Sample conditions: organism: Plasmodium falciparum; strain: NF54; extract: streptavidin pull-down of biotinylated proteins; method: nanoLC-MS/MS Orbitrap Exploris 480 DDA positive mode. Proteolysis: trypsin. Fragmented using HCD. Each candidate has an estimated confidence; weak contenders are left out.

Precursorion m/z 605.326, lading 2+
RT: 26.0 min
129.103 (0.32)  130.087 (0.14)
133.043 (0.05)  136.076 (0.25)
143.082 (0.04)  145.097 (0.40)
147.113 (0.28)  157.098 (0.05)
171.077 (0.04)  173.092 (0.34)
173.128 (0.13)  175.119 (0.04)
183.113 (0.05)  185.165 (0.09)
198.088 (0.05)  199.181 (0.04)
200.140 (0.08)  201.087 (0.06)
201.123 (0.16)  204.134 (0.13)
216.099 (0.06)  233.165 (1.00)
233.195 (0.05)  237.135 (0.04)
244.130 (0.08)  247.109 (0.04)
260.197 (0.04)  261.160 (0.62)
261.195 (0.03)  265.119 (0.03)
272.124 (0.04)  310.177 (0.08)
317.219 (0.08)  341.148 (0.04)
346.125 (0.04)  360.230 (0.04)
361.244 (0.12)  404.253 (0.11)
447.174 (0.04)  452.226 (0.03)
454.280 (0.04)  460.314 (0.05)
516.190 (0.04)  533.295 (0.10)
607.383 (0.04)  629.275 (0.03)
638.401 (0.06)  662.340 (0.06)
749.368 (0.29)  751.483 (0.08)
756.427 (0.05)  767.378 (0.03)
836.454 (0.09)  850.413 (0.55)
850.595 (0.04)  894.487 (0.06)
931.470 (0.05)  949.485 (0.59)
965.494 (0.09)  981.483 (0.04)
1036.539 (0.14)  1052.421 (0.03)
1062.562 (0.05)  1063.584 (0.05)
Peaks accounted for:
129.103	y1-H2O
130.087	y1-NH3
147.113	y1
173.128	VT-CO internal
183.113	VT-H2O internal
201.123	VT internal
204.134	y2
233.165	a2
261.160	b2
317.219	y3
346.125	SEE internal
360.230	b3
404.253	y4
447.174	TSEE internal
533.295	y5
662.340	y6
749.368	y7
850.413	y8
931.470	y9-H2O
949.485	y9
1062.562	y10
Peptide: FLVTSEESIGK (confidence 99%)
Mods: none; Molecular formula: C54H88N12O19; Matched intensity: 60%; Backbone bonds with an ion: 10 of 10; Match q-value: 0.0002; Neutral mass: 1208.637 Da
Probably co-isolated: VGDSVIAIHGIK [z=2] - b2 157.098, y2 260.197, b3 272.124, y4 454.280, y6 638.401, y7 751.483